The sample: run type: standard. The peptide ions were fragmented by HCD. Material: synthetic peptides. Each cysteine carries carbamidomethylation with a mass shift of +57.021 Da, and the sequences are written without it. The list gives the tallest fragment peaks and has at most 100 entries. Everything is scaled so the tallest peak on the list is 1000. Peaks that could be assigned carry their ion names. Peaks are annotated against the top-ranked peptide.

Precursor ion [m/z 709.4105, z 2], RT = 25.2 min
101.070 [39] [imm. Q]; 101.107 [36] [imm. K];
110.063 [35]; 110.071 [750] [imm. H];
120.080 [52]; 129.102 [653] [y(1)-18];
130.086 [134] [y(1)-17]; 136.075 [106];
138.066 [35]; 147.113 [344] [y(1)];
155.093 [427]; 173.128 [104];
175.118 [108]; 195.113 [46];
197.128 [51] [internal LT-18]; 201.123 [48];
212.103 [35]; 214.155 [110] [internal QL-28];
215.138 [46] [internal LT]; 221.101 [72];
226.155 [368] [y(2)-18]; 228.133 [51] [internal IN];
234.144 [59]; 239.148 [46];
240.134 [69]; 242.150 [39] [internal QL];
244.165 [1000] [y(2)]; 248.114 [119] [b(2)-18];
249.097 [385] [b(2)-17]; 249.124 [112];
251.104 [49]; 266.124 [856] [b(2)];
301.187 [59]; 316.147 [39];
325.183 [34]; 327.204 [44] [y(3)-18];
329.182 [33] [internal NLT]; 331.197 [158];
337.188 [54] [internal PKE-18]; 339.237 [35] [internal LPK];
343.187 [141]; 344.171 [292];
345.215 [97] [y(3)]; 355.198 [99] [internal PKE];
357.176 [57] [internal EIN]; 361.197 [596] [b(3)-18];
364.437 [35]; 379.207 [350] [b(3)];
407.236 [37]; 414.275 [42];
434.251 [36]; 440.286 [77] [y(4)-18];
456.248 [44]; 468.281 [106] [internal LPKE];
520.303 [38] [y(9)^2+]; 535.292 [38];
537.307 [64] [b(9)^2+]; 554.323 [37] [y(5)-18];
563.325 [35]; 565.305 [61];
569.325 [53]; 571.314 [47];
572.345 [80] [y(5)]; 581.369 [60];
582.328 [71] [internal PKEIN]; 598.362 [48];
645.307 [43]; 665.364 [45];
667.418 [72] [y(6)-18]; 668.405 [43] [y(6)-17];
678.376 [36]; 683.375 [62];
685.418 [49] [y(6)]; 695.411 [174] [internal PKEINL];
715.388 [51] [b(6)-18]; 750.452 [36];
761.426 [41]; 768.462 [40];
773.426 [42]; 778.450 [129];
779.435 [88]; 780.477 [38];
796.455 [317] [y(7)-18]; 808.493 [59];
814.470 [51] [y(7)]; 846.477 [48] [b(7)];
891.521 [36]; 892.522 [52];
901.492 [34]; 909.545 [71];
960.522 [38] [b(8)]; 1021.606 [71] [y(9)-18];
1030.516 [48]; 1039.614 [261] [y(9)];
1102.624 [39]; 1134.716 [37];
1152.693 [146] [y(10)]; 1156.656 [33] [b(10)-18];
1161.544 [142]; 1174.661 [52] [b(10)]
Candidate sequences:
1) HQLPKEINLTPK (almost certain)
Elemental formula: C64H108N18O18
Calculated mass: 1416.8089 Da
Intensity explained: 69%
Backbone bonds with an ion: 9 of 11
Measured neutral mass: 1416.806 Da
Residues the ladder does not order: H1-Q2, P4-K5